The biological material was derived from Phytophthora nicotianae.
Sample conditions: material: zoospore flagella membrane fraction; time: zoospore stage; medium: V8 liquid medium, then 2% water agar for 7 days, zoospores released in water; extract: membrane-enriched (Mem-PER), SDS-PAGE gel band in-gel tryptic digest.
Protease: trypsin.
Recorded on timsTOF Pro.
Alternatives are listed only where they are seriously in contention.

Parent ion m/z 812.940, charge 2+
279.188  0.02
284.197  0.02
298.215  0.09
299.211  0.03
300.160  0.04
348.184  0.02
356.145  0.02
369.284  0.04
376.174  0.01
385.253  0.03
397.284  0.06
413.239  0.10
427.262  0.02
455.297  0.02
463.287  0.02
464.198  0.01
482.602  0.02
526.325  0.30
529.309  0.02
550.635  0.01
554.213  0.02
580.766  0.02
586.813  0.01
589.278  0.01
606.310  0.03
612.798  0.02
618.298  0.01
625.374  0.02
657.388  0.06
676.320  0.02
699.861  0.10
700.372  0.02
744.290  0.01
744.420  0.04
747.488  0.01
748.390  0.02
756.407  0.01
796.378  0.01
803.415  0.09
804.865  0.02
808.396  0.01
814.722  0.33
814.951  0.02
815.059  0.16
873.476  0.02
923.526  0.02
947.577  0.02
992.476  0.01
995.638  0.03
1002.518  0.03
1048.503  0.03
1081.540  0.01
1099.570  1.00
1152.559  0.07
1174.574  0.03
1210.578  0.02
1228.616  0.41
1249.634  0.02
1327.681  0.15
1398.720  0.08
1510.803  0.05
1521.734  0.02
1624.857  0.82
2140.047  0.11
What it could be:
- IIAVEPEESPVLSGGK (99%)
Modifications: none
Formula: C72H121N17O25
Monoisotopic mass: 1623.8720 Da
Explained intensity: 51%
Backbone bonds with an ion: 9 of 15
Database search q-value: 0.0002
Order not shown by the fragments: P10-K16
Peak identities: internal-IAV at 284.20 | b3 at 298.22 | internal-AVE at 300.16 | internal-EPE at 356.15 | b4 at 397.28 | internal-IAVE at 413.24 | b5 at 526.33 | y7 at 657.39 | y14^2 at 699.86 | y8 at 744.42 | y15^2 at 756.41 | y9 at 873.48 | y10 at 1002.52 | y11 at 1099.57 | y12 at 1228.62 | y13 at 1327.68 | y14 at 1398.72